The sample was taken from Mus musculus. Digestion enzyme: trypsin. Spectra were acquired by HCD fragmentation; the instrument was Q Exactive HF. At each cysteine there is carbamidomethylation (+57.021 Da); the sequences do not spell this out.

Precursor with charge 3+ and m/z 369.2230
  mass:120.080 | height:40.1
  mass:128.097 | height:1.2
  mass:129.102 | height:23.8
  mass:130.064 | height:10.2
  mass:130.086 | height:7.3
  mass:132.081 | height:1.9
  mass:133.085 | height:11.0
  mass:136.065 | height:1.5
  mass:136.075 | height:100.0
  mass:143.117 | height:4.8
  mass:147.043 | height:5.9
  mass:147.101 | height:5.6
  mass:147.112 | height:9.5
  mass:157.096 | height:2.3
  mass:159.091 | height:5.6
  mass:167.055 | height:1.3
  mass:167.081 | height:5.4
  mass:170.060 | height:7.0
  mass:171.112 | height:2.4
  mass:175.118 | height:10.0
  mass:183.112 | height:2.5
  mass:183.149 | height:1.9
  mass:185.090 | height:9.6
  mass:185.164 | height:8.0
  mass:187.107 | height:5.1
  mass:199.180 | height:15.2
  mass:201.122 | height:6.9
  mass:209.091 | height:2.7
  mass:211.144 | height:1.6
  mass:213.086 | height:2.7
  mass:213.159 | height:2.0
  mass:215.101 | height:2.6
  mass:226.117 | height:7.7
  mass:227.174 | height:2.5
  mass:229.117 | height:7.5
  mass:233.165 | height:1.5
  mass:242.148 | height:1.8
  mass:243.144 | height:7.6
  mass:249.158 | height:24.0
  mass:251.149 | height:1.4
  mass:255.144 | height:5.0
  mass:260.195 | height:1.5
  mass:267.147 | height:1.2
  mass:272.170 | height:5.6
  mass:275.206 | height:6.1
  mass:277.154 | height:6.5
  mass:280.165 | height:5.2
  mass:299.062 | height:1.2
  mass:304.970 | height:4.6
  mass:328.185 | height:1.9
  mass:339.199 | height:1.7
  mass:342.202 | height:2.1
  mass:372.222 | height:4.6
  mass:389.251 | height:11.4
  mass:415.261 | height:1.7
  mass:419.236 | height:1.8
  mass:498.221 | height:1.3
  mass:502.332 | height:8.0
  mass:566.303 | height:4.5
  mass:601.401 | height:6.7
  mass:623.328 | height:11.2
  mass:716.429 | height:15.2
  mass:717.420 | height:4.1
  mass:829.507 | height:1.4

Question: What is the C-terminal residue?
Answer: K = lysine.

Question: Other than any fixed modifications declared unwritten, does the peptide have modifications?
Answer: No.

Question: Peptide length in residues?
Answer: Length: 9 residues.

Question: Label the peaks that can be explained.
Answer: 147.112 y1 +K; 275.206 y2 +K; 389.251 y3 +N; 502.332 y4 +L; 601.401 y5 +V; 716.429 y6 +D; 829.507 y7 +L; 415.261 y7++; 277.154 b2 +YL; 717.420 b6; 129.102 y1-H2O; 130.086 y1-NH3; 372.222 b3-H2O; 249.158 a2; 185.164 VL-CO internal; 187.107 DV-CO internal; 199.180 LL-CO internal; 201.122 LD-CO internal; 213.159 VL internal; 215.101 DV internal; 227.174 LL internal; 229.117 LD internal; 243.144 NK internal; 328.185 LDV internal; 342.202 LLD internal; 136.075 immonium Y

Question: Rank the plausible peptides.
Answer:
1. YLLDVLNKK - firm

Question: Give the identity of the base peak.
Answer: The signal at m/z 136.075 corresponds to immonium Y, namely the immonium ion of tyrosine.

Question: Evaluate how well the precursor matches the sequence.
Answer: The error is -6.4 ppm relative to the theoretical m/z of 369.2254.

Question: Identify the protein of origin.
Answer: Gamma-tubulin complex component 3 (Tubgcp3, P58854), residues 542 to 550 (shared; other genes: 1).